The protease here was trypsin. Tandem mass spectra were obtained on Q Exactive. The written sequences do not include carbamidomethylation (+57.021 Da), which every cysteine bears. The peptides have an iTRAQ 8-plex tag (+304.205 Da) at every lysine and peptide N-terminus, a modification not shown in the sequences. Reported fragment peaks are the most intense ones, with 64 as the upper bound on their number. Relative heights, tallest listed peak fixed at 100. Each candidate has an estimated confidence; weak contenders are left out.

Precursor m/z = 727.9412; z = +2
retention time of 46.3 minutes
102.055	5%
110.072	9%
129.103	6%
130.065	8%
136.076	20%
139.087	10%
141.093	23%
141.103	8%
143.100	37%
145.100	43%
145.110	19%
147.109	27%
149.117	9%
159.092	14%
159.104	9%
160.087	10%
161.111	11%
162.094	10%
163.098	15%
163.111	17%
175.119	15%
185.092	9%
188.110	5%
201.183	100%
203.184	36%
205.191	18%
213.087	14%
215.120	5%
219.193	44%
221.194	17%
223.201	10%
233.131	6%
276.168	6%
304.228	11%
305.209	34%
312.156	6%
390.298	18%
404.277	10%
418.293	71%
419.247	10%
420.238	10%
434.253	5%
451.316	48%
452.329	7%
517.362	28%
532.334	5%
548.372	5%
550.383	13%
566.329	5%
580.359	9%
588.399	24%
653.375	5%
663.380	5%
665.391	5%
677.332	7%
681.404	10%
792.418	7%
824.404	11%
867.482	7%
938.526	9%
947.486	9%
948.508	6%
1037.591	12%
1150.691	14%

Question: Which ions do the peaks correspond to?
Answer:
y1 +K	451.316
y2 +E	580.359
y3 +T	681.404
y4 +W	867.482
y5 +A	938.526
y6 +V	1037.591
b1 +I	418.293
b2 +V	517.362
b3 +A	588.399
a1	390.298
imm E	102.055
imm W	159.092
whole tag	305.209

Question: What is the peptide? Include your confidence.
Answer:
1) IVAWTEK: 0.99

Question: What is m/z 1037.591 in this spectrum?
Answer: Identity of m/z 1037.591: y6 - the last 6 residues (VAWTEK), charge 1+.

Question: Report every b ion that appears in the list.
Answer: b1, b2 and b3.

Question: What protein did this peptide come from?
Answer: Mast cell carboxypeptidase A (CPA3, P15088), residues 125 to 131.